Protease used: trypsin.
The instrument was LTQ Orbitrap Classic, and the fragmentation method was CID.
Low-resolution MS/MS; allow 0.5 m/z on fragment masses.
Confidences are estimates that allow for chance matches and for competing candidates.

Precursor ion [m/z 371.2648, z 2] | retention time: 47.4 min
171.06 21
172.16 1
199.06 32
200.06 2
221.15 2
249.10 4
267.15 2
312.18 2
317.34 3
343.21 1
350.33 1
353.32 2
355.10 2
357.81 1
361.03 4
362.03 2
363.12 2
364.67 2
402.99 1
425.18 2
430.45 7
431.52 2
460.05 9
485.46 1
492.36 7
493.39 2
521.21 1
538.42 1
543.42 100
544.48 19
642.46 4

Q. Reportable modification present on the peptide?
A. Modifications to report: none.

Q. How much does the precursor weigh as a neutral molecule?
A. 740.515 Da, obtained as 2 × (m/z − 1.00728).

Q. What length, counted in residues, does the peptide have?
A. A total of 7 residues.

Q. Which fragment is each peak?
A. 317.34 is y3, 430.45 is y4, 543.42 is y5, 642.46 is y6, 199.06 is b2, 312.18 is b3, 171.06 is a2, 431.52 is y4 isotope, 544.48 is y5 isotope

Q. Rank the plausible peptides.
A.
1) VVLLLGK - confident, 99%

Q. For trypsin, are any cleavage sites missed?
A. No missed cleavages.

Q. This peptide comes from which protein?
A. Nitroreductase family protein (DW780_20810, A0A414HF08), residues 51 to 57; number of other genes with the same peptide: 3.

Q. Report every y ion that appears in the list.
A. y3, y4, y5 and y6.